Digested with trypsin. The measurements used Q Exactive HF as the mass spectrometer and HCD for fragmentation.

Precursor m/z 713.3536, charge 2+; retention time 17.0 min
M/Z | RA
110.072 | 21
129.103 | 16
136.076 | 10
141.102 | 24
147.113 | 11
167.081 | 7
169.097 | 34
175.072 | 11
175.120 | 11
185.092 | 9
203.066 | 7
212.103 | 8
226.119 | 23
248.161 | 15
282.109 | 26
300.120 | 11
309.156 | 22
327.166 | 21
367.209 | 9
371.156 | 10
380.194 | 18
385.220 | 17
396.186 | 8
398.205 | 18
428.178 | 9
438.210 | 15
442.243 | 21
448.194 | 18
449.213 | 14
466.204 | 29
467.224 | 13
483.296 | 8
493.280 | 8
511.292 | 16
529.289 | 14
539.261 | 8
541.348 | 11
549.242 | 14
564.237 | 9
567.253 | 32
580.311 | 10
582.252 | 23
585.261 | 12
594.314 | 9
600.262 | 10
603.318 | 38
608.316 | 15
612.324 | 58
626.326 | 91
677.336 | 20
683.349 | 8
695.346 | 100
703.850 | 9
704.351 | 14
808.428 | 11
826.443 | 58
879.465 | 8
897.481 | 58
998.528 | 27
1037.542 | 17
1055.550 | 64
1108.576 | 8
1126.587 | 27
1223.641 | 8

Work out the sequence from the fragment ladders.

Converting the precursor at m/z 713.3536 (2+) to neutral mass gives 1424.693 Da.

Starting from water plus a proton (19.018), the y series reads from the C-terminus:
y1 147.113: +128.095 = K
y2 248.161: +101.048 = T
y3 385.220: +137.059 = H
y4 442.243: +57.023 = G
y6 626.326: +184.083 = a gap that may be P + S (this step gives no order)
y8 826.443: +200.117 = a gap that may be L/I + S, or T + V (this step gives no order)
y9 897.481: +71.038 = A
y10 998.528: +101.047 = T
y11 1055.550: +57.022 = G
y12 1126.587: +71.037 = A
y13 1223.641: +97.054 = P
Final y -> MH+: 202.06 = a gap that may be A + M, or C + V, or D + S (this step gives no order)

From a start of one proton (1.007), the b ions read from the N-terminal end:
b2 203.066: +202.059 = a gap that may be A + M, or C + V, or D + S (this step gives no order)
b3 300.120: +97.054 = P
b4 371.156: +71.036 = A
b5 428.178: +57.022 = G
b7 600.262: +172.084 = a gap that may be A + T (this step gives no order)

Sequence with mass gaps: {202.059}PAGTA{200.117}{184.083}GHTK.

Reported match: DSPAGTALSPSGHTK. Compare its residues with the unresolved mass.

DS weighs 202.059, for the gap of 202.059.
LS weighs 200.116, for the gap of 200.117.
PS weighs 184.085, for the gap of 184.083.
Peptide mass: 1424.690 Da (calculated).

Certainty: very strong, 99%
Peak identities: 147.113 is y1 | 248.161 is y2 | 385.220 is y3 | 442.243 is y4 | 626.326 is y6 | 826.443 is y8 | 897.481 is y9 | 998.528 is y10 | 1055.550 is y11 | 1126.587 is y12 | 1223.641 is y13 | 612.324 is y13^2 | 203.066 is b2 | 300.120 is b3 | 371.156 is b4 | 428.178 is b5 | 600.262 is b7 | 129.103 is y1-H2O | 367.209 is y3-H2O | 608.316 is y6-H2O | 808.428 is y8-H2O | 879.465 is y9-H2O | 1037.542 is y11-H2O | 1108.576 is y12-H2O | 603.318 is y13-H2O^2 | 282.109 is b3-H2O | 582.252 is b7-H2O | 175.072 is a2 | 704.351 is precursor-H2O^2 | 141.102 is int PA-CO | 167.081 is int SP-H2O | 169.097 is int PA | 185.092 is int SP | 226.119 is int PAG | 327.166 is int PAGT | 398.205 is int PAGTA | 110.072 is immonium H